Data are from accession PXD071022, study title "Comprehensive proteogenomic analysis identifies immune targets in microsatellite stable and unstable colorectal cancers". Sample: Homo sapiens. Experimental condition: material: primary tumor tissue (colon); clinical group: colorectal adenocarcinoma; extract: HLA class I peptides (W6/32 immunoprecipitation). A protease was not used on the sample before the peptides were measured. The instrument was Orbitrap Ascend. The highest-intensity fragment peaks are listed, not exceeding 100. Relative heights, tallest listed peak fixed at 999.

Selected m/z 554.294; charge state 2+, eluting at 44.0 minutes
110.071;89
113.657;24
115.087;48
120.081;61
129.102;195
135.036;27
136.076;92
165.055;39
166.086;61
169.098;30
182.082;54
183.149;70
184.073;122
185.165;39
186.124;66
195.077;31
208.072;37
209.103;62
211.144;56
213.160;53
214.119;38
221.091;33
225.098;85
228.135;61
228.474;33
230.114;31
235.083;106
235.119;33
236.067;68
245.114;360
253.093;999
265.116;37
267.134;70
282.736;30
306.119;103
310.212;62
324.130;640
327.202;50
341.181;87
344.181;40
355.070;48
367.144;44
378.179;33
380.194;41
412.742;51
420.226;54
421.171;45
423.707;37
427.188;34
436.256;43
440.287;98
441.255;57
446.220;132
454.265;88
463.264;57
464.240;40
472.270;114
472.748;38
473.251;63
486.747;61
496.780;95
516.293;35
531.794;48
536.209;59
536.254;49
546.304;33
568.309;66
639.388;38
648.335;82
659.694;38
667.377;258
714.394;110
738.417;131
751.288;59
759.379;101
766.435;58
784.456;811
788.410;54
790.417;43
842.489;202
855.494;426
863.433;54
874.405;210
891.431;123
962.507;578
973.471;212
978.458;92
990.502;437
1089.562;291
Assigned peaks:
- H immonium, 110.071
- internal AP, 169.098
- internal NV-CO, 186.124
- internal HA, 209.103
- internal NV, 214.119
- a2, 225.098
- internal LN, 228.135
- b2-H2O, 235.083
- b2, 253.093
- b3-H2O, 306.119
- b3, 324.130
- internal LNV, 327.202
- internal PDK, 341.181
- b7-H2O^2, 380.194
- b8^2, 446.220
- internal PDKL, 454.265
- b9-H2O^2, 486.747
- y9^2, 496.780
- b5, 536.209
- internal PDKLN, 568.309
- internal PDKLNV, 667.377
- b7-H2O, 759.379
- y7, 784.456
- y8, 855.494
- a8, 863.433
- b8-NH3, 874.405
- b8, 891.431
- a9, 962.507
- b9-NH3, 973.471
- b9, 990.502
Proposed peptide: DHAPDKLNVV (99%)
Calculated monoisotopic mass: 1106.5720 Da | Bond coverage: 6 of 9 | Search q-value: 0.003 | Protein: Alpha-parvin (PARVA, Q9NVD7) | Organism: Homo sapiens | Measured neutral mass: 1106.573 Da | Residues the ladder does not order: P4-D5, K6-N8